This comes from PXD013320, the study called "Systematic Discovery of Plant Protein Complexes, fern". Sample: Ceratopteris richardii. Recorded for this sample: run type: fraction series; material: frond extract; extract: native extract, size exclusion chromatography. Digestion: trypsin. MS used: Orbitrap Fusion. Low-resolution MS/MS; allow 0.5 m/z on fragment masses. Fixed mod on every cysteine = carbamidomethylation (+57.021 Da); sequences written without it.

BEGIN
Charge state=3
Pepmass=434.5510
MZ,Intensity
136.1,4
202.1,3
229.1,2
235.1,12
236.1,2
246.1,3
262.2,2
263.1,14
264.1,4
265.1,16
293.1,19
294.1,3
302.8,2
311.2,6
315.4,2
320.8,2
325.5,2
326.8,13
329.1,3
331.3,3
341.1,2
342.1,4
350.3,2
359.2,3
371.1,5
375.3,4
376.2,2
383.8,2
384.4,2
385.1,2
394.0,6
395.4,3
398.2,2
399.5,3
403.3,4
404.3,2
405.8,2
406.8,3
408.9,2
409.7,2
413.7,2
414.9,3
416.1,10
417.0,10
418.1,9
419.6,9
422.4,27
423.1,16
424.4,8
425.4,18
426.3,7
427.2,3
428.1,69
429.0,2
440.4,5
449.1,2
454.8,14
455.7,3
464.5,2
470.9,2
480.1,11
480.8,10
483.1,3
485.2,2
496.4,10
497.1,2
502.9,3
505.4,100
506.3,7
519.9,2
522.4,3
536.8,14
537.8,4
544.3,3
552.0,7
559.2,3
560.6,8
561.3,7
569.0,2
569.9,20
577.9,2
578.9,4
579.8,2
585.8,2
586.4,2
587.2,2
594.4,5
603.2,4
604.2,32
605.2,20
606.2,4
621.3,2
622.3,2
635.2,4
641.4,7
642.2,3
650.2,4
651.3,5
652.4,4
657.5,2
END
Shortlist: {"YETPAHIDIDK": 0.99}
Mods: none | Calculated mass: 1300.6299 Da | Precursor error: +1.0 ppm | Share of listed intensity explained: 25% | Backbone bonds with an ion: 4 of 10 | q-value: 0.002 | Protein: C-terminal processing peptidase (KP509_11G086300, A0A8T2TXI3) | Position in protein: 518-528 | Organism: Ceratopteris richardii | Observed mass: 1300.631 Da | Residues whose order the peaks leave open: P4-D8, I9-K11
Explained peaks: 375.3 [y3] | 454.8 [y8²⁺] | 505.4 [y9²⁺] | 569.9 [y10²⁺] | 293.1 [b2] | 496.4 [y9-H2O²⁺] | 265.1 [a2]